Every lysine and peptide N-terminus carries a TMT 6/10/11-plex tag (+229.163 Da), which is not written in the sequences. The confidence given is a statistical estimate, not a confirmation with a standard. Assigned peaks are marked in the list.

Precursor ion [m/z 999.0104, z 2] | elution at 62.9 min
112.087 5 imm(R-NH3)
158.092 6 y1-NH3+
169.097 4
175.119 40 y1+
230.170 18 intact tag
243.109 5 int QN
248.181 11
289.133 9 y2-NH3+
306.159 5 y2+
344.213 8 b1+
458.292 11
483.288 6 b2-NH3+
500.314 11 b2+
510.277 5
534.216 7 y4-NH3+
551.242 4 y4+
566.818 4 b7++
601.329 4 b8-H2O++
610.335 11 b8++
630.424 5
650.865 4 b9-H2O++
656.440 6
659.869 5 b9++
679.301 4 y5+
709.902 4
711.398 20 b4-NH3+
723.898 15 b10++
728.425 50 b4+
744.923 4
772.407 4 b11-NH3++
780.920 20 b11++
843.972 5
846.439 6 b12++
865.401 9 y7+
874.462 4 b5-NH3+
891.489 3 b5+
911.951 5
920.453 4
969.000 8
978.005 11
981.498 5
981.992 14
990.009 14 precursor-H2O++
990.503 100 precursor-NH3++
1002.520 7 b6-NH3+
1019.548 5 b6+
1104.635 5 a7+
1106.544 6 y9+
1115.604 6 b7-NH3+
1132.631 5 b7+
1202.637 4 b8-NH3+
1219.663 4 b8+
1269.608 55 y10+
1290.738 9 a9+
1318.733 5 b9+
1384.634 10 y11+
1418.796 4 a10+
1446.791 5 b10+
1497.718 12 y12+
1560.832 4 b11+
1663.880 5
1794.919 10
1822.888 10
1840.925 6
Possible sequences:
* NRLDYQISVQNMMR - 99%
Calculated monoisotopic mass: 1996.0185 Da | Mass error: -6.2 ppm | Explained intensity: 81% | Bond coverage: 13 of 13 | Observed mass: 1996.006 Da

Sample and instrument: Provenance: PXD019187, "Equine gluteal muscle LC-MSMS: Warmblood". The sample under study is from Equus caballus. Experimental condition: strain: Warmblood; material: gluteus medius muscle; mixed groups: myofibrillar myopathy and control horses in one TMT10 set; extract: RIPA buffer protein extract, tryptic peptides. The protease used was trypsin. Recorded on Q Exactive HF.